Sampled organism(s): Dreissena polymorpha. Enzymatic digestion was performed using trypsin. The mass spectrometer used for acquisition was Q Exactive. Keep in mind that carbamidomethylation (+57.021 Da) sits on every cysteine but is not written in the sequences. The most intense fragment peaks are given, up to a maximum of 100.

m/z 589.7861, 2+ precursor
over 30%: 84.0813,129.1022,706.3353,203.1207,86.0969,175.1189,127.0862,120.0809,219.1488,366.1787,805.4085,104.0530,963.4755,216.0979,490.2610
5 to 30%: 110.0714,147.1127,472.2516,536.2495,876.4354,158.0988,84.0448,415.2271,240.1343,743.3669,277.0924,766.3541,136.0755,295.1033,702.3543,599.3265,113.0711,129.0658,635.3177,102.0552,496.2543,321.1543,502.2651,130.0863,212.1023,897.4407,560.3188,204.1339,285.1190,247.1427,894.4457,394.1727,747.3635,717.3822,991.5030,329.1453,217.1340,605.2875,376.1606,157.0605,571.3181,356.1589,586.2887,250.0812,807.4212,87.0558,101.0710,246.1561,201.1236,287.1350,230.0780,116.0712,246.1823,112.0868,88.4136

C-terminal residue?
Arginine (R)

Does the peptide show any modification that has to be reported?
No, there is none to report.

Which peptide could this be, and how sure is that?
TNSAVTDSVER
Confidence: 0.99

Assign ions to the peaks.
84.0448: imm. E-H2O, 87.0558: imm. N, 102.0552: imm. E, 112.0868: imm. R-NH3, 175.1189: y1, 216.0979: b2, 285.1190: b3-H2O, 287.1350: y2-NH3, 356.1589: b4-H2O, 472.2516: y4-H2O, 490.2610: y4, 605.2875: y5, 706.3353: y6, 805.4085: y7, 876.4354: y8, 963.4755: y9

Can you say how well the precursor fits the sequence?
The calculated value is m/z 589.7860, and the resulting error is +0.1 ppm.

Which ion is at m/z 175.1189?
m/z 175.1189 is labelled y1, which refers to the last residue (R), charge 1+.